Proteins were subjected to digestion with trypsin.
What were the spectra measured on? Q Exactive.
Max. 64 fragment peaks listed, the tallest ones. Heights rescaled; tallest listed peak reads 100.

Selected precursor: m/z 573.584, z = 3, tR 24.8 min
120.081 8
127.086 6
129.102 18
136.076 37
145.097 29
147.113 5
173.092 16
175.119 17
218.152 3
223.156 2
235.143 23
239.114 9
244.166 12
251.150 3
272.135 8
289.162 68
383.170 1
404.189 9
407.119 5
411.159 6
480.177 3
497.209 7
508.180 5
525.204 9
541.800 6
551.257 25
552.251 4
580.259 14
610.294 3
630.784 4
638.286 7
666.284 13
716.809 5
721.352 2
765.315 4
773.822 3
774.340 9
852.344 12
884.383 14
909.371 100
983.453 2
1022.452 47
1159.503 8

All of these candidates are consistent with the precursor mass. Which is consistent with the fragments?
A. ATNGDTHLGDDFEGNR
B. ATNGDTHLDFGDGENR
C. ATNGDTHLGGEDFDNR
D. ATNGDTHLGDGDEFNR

Candidate C.

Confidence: very strong
Peaks accounted for:
909.371	y8
289.162	y2
1022.452	y9
145.097	a2
551.257	y4
175.119	y1
173.092	b2
580.259	y10^2
666.284	y5
852.344	y7
239.114	int TH
404.189	y3
120.081	immonium F
1159.503	y10
272.135	y2-NH3
411.159	int GDTH
716.809	y13^2
765.315	y14-NH3^2
630.784	y11^2
773.822	y14^2
251.150	int HL
223.156	int HL-CO